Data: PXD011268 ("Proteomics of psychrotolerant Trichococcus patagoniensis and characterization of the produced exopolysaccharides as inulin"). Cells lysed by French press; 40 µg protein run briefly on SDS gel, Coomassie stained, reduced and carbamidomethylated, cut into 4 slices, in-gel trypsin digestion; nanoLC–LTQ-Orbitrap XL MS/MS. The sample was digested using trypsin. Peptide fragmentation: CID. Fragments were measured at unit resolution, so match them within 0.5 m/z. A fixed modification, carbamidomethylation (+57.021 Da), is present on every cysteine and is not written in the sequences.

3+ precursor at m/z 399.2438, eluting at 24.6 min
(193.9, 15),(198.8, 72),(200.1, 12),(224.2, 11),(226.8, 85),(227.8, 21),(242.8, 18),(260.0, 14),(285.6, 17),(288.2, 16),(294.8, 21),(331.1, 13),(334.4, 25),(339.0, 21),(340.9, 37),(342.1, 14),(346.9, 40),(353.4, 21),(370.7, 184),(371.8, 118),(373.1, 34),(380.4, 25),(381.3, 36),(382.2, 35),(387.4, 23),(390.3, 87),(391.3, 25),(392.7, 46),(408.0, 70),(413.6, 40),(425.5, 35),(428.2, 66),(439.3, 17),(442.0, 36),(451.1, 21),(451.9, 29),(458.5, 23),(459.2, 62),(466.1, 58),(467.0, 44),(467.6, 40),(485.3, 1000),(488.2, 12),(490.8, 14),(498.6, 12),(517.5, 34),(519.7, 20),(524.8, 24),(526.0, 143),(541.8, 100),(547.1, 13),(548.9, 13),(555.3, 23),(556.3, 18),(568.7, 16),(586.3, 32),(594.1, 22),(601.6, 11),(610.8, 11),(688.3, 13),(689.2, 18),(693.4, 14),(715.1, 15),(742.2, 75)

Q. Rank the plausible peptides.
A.
- LLNLPQDVKR: 95%

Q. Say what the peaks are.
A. {"y6": 742.2, "y7^2": 428.2, "y8^2": 485.3, "y9^2": 541.8, "b2": 226.8, "b3": 340.9}

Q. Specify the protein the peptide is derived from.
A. Chromosome segregation DNA-binding protein (C8U37_11311, A0A2T5IIF8), residues 169 to 178.